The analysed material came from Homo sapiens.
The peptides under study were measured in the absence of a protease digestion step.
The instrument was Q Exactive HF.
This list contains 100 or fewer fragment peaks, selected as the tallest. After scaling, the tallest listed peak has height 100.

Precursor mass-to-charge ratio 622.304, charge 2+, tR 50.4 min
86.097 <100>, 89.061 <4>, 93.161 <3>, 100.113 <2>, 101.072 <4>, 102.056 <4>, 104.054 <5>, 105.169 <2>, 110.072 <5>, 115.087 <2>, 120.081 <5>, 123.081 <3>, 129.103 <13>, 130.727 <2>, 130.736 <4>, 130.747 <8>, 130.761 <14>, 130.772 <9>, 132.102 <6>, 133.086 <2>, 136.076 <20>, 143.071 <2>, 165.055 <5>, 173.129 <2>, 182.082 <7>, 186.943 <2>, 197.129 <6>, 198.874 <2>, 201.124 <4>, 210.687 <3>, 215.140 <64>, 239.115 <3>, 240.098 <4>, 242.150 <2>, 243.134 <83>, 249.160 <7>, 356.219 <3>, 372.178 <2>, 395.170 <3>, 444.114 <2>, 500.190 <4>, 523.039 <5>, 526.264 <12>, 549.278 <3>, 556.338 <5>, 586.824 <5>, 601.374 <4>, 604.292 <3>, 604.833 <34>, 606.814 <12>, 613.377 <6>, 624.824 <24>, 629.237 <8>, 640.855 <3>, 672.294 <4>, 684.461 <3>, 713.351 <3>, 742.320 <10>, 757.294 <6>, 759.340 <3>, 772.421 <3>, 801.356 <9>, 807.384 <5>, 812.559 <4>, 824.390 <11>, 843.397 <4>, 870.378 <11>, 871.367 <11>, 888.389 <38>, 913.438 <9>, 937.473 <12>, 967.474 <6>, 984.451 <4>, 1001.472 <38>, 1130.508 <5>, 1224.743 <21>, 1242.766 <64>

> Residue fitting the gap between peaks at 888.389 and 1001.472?
The residue matching the gap of 113.083 is leucine or isoleucine (L/I), residue mass 113.084.

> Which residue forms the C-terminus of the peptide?
Leucine or isoleucine, written L/I.

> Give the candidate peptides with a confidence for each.
IEISM(+15.99)QHEQL
Conf.: confident, 99%

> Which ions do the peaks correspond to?
86.097 (immonium L/I), 101.072 (immonium Q), 102.056 (immonium E), 104.054 (immonium M), 110.072 (immonium H), 132.102 (y(1)), 173.129 (int(IS-CO)), 201.124 (int(IS)), 215.140 (a(2)), 242.150 (y(2)-H2O), 243.134 (b(2)), 356.219 (b(3)), 372.178 (y(3)-NH3), 395.170 (int(QHE)), 500.190 (int(SM(+15.99)QH)), 526.264 (y(4)), 801.356 (y(6)), 824.390 (y(7)-CH4SO), 870.378 (y(7)-H2O), 871.367 (y(7)-NH3), 888.389 (y(7)), 937.473 (y(8)-CH4SO), 984.451 (b(8)), 1001.472 (y(8)), 1130.508 (y(9))

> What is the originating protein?
Histone acetyltransferase type B catalytic subunit (HAT1, O14929), residues 389 to 398.